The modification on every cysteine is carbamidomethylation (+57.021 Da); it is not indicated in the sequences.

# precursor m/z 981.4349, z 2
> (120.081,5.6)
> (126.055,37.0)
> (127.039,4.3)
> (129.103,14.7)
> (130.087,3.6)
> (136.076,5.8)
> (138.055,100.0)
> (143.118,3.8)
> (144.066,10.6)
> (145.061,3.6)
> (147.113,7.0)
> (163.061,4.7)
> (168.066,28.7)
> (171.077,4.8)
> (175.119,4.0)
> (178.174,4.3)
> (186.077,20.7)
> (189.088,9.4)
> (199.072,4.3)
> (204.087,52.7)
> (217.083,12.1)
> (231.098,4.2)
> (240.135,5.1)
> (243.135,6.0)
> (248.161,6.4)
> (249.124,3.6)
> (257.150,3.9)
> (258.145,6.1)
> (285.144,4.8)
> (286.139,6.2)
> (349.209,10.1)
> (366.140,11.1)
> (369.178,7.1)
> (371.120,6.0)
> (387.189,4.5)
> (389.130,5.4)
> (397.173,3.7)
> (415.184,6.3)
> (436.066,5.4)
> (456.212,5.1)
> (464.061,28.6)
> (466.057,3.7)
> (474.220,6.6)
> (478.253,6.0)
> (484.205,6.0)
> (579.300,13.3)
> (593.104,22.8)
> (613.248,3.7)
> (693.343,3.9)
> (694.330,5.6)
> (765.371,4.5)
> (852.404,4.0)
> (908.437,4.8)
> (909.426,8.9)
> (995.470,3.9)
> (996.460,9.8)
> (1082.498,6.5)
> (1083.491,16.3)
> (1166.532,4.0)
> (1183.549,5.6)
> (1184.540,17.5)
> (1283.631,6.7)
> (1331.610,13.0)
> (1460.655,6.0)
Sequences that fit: {"SEN[Deamidated]GLEFTSSGSAN[Deamidated]TETTK": "near certain"}
Modifications: deamidation on N3 and deamidation on N14
Formula: C79H124N20O38
Precursor error: +8.5 ppm
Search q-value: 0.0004
Measured neutral mass: 1960.855 Da
Order not shown by the fragments: S1-E2, N3-G4
What each peak is: y1 (147.113); y2 (248.161); y3 (349.209); y4 (478.253); y5 (579.300); y6 (694.330); y7 (765.371); y8 (852.404); y9 (909.426); y10 (996.460); y11 (1083.491); y12 (1184.540); y13 (1331.610); y14 (1460.655); b2 (217.083); b4 (389.130); y1-H2O (129.103); y1-NH3 (130.087); y12-H2O (1166.532); b2-H2O (199.072); b4-H2O (371.120); b5-H2O (484.205); b6-H2O (613.248); a2 (189.088); int(EN[Deamidated]GL) (415.184); immonium F (120.081)

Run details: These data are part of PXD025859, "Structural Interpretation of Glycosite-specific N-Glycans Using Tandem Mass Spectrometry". Proteolysis was carried out with trypsin. Setup: Orbitrap Fusion Lumos, HCD.